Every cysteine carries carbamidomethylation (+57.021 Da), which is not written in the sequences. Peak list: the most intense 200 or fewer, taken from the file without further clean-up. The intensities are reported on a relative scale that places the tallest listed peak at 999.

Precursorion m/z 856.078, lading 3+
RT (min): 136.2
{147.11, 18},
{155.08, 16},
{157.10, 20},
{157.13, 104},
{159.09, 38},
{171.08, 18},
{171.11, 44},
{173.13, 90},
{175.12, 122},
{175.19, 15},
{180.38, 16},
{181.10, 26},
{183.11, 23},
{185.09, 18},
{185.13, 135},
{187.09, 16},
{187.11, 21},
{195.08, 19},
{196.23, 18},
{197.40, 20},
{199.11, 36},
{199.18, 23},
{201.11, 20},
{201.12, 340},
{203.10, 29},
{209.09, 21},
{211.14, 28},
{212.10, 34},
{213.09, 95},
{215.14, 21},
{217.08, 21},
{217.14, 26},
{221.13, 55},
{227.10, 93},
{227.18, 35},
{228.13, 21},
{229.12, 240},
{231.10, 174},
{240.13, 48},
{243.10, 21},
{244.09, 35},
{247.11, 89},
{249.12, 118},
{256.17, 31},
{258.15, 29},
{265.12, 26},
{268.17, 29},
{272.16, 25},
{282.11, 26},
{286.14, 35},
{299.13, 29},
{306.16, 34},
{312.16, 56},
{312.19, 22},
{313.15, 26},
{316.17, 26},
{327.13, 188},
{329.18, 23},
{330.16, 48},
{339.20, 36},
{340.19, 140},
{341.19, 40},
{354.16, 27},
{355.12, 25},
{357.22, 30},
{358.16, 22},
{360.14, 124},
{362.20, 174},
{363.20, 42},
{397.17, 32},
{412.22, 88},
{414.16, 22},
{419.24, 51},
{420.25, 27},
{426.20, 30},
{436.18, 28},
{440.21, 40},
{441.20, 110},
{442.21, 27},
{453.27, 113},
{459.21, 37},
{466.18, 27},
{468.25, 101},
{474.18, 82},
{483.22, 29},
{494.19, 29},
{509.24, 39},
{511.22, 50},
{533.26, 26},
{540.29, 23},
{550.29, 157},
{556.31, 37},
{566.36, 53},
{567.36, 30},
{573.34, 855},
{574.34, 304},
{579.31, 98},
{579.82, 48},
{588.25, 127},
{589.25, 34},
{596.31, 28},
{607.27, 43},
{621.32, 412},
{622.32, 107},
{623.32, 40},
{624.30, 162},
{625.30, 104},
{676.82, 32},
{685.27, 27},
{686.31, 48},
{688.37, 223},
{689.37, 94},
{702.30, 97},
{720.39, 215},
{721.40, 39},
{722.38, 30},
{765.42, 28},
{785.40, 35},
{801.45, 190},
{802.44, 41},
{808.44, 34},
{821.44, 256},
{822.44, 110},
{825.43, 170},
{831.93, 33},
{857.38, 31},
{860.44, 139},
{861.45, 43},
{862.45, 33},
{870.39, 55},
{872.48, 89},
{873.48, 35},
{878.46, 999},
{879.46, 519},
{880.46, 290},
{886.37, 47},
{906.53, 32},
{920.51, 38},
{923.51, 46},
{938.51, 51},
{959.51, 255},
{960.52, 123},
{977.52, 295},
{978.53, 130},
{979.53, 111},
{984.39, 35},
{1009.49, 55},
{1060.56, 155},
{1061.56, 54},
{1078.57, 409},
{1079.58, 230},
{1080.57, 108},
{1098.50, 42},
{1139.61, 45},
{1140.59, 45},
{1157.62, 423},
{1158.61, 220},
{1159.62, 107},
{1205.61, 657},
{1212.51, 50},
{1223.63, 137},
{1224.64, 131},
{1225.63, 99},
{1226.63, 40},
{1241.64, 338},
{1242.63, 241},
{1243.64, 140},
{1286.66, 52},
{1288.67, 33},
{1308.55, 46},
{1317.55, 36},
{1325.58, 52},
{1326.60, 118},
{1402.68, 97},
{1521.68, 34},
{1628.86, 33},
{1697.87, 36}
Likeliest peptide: DITEENPSPDNIYTVGTVAMIMR
Match confidence: 0.99
Other candidates: none found
Mods: none
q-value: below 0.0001
Measured neutral mass: 2565.212 Da
Assigned peaks: 157.10 internal-VG | 171.11 internal-VA | 175.12 y1+ | 185.09 internal-PS | 201.12 a2+ | 203.10 internal-TE-CO | 212.10 internal-NP | 213.09 internal-PD | 215.14 internal-IT | 228.13 internal-NI | 229.12 b2+ | 231.10 internal-TE | 240.13 internal-TVG-H2O | 247.11 internal-YT-H2O | 258.15 internal-TVG | 265.12 internal-YT | 272.16 internal-TVA | 299.13 internal-NPS | 306.16 y2+ | 312.16 b3-H2O+ | 316.17 internal-AMI | 327.13 internal-PDN | 330.16 b3+ | 360.14 internal-TEE | 397.17 internal-PSPD | 414.16 internal-SPDN | 419.24 y3+ | 440.21 internal-PDNI | 441.20 b4-H2O+ | 442.21 b4-H2O+ isotope | 459.21 b4+ | 474.18 internal-TEEN | 533.26 y4-NH3+ | 550.29 y4+ | 588.25 b5+ | 589.25 b5+ isotope | 621.32 y5+ | 622.32 y5+ isotope | 624.30 internal-PSPDNI | 625.30 internal-PSPDNI isotope | 685.27 b6-NH3+ | 702.30 b6+ | 720.39 y6+ | 721.40 y6+ isotope | 821.44 y7+ | 822.44 y7+ isotope | 831.93 y15-H2O++ | 860.44 y8-H2O+ | 861.45 y8-H2O+ isotope | 862.45 y8-H2O+ 2nd isotope | 878.46 y8+ | 879.46 y8+ isotope | 880.46 y8+ 2nd isotope | 886.37 b8+ | 959.51 y9-H2O+ | 960.52 y9-H2O+ isotope | 977.52 y9+ | 978.53 y9+ isotope | 979.53 y9+ 2nd isotope | 1060.56 y10-H2O+ | 1061.56 y10-H2O+ isotope | 1078.57 y10+ | 1079.58 y10+ isotope | 1212.51 b11+ | 1223.63 y11-H2O+ | 1224.64 y11-H2O+ isotope | 1225.63 y11-H2O+ 2nd isotope | 1226.63 y11-H2O+ 3rd isotope | 1241.64 y11+ | 1308.55 b12-NH3+ | 1325.58 b12+
Apparently also in the isolation window: ALATEPEILLLDEPTSALDPISTR (3+), giving 185.13 b2+ | 256.17 b3+ | 363.20 y3+ | 573.34 y5+ | 688.37 y6+ | 825.43 b8+ | 872.48 y8+ | 938.51 b9+ | 1286.66 y12+

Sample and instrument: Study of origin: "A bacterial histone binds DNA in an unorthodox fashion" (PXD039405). Recorded for this sample: organism: Bdellovibrio bacteriovorus; material: cells; extract: whole cell extract; method: Q Exactive, HCD, 120 min gradient. Proteins were proteolysed with trypsin. Fragmented by HCD.